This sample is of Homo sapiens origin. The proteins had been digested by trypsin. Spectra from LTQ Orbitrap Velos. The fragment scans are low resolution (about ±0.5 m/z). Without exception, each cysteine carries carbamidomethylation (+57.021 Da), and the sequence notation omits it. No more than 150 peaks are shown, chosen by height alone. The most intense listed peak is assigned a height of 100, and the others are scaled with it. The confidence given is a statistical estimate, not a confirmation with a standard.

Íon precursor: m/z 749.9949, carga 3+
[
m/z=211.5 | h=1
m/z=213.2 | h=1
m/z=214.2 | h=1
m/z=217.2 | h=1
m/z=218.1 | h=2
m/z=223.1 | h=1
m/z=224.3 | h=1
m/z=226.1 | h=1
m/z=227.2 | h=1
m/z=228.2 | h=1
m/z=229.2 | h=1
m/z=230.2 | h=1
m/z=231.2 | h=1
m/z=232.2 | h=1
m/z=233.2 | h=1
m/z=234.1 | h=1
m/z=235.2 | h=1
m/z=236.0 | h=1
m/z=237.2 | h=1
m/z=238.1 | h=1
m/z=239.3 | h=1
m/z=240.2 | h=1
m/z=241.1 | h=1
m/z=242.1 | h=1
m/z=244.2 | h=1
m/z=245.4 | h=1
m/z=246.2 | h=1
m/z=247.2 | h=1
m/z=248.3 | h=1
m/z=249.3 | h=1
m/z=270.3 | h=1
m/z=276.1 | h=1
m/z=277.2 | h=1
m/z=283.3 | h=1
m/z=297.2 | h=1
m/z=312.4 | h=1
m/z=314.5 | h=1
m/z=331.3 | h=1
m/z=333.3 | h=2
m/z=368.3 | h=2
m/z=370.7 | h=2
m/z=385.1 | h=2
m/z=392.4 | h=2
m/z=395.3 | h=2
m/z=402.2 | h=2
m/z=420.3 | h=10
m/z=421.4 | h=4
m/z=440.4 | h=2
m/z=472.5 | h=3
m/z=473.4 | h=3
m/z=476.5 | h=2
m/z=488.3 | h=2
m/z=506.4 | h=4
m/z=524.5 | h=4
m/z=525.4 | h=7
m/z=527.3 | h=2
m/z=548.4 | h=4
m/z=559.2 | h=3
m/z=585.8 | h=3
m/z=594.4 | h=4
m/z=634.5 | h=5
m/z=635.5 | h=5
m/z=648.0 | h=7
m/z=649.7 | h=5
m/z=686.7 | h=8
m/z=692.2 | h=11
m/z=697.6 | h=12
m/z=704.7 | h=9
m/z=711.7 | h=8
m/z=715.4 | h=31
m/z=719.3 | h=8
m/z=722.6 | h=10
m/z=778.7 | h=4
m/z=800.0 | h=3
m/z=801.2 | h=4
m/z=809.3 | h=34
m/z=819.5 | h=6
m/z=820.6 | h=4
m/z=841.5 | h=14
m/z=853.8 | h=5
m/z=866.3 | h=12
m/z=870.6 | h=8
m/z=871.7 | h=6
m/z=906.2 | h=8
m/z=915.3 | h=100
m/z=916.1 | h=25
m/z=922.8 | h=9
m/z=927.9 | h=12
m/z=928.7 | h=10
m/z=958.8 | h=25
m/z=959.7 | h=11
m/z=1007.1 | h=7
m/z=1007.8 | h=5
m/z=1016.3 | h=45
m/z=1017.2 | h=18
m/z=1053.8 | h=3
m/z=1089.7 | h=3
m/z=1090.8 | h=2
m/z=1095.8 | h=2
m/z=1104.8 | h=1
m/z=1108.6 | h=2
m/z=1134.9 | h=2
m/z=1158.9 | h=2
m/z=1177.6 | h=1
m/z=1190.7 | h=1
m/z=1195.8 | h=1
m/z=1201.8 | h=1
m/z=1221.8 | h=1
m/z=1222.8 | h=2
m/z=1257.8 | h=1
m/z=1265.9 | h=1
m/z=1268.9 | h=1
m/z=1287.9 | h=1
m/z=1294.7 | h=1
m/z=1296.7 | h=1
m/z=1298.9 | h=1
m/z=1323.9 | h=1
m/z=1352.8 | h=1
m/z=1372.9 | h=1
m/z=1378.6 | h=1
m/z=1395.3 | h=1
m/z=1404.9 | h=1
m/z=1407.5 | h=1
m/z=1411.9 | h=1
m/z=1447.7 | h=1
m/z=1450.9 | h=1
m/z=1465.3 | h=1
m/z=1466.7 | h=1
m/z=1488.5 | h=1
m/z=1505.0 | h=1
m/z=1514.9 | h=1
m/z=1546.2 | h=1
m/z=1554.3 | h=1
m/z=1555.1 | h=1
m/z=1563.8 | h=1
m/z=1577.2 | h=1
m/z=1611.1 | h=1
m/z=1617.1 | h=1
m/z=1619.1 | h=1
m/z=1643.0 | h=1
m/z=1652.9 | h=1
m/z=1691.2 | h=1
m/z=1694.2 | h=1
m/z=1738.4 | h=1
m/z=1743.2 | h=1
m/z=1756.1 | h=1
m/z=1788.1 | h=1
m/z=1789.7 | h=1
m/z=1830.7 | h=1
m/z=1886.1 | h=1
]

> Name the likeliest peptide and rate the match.
GCDSPDPDTSYVLTPHTEEK [99%]

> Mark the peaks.
333.3 [b3+] | 370.7 [y6++] | 420.3 [b4+] | 488.3 [y4-H2O+] | 506.4 [y4+] | 527.3 [y9++] | 648.0 [b12++] | 704.7 [b13++] | 800.0 [y14-H2O++] | 809.3 [y14++] | 841.5 [y7+] | 866.3 [y15++] | 906.2 [y16-H2O++] | 915.3 [y16++] | 922.8 [b17++] | 958.8 [y17++] | 1007.1 [y18-H2O++] | 1016.3 [y18++]